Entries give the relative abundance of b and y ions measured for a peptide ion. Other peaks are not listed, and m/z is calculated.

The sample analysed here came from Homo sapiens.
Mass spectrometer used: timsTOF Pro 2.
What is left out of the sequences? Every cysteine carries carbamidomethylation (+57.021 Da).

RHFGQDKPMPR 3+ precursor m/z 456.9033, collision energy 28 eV
272.172 <677> y2
441.236 <688> b3
483.749 <946> b8^2
498.257 <1000> b4
500.265 <129> y4
626.316 <839> b5
628.360 <516> y5
741.343 <280> b6
743.387 <753> y6

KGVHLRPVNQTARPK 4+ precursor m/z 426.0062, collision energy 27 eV
244.166 <416> y2
346.222 <517> b6^2
394.748 <846> b7^2
400.267 <550> y3
471.304 <665> y4
501.304 <517> b9^2
565.333 <1000> b10^2
572.352 <550> y5
583.841 <638> y10^2
640.383 <953> y11^2
691.436 <315> b6
700.410 <329> y6
708.913 <389> y12^2
814.453 <738> y7
1001.600 <208> b9

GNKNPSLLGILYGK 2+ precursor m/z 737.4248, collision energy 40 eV
204.134 <379> y2
300.167 <294> b3
367.198 <408> y3
414.210 <666> b4
480.282 <526> y4
511.262 <154> b5
593.366 <221> y5
650.387 <1000> y6
711.378 <198> b7
763.471 <305> y7
824.462 <338> b8
876.555 <188> y8
881.484 <66> b9
963.587 <136> y9
994.568 <206> b10
1060.640 <776> y10
1107.652 <320> b11
1174.683 <522> y11
1270.715 <316> b12

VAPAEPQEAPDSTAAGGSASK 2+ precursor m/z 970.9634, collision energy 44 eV
268.166 <401> b3
339.203 <728> b4
468.245 <1000> b5
506.257 <286> y6
565.298 <383> b6
577.294 <355> y7
693.357 <373> b7
822.399 <327> b8
836.411 <461> y10
893.436 <267> b9
1048.491 <544> y12
1119.528 <396> y13
1192.548 <60> b12
1248.570 <300> y14
1364.633 <258> b14
1473.682 <263> y16
1602.724 <175> y17

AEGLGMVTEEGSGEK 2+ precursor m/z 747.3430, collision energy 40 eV
420.209 <548> y4
606.273 <539> y6
658.323 <865> b7
735.316 <481> y7
836.363 <1000> y8
935.432 <567> y9
1066.472 <461> y10
1123.494 <365> y11
1218.531 <500> b13
1293.599 <87> y13

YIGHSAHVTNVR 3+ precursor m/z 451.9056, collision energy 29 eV
363.206 <1000> y6^2
388.230 <496> y3
442.241 <417> y8^2
471.235 <317> b4
489.278 <518> y4
510.770 <705> y9^2
539.281 <712> y10^2
588.346 <453> y5
590.299 <590> b11^2
725.405 <453> y6
796.442 <338> y7
883.474 <79> y8

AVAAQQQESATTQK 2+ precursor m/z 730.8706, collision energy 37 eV
242.150 <113> b3
376.219 <495> y3
441.246 <742> b5
477.267 <825> y4
548.304 <402> y5
569.304 <381> b6
635.336 <711> y6
697.363 <351> b7
764.378 <928> y7
826.405 <608> b8
892.437 <546> y8
913.437 <577> b9
984.474 <649> b10
1020.496 <1000> y9
1085.522 <93> b11
1148.554 <598> y10
1219.591 <660> y11
1290.628 <577> y12

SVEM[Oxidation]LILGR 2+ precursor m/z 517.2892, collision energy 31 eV
232.140 <719> y2
345.224 <1000> y3
458.309 <792> y4
463.186 <500> b4
571.393 <917> y5
576.270 <865> b5
689.354 <667> b6
946.539 <573> y8

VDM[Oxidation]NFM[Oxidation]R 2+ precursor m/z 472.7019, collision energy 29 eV
362.138 <625> b3
469.223 <725> y3
583.266 <817> y4
623.249 <583> b5
730.301 <1000> y5
770.285 <383> b6
845.328 <633> y6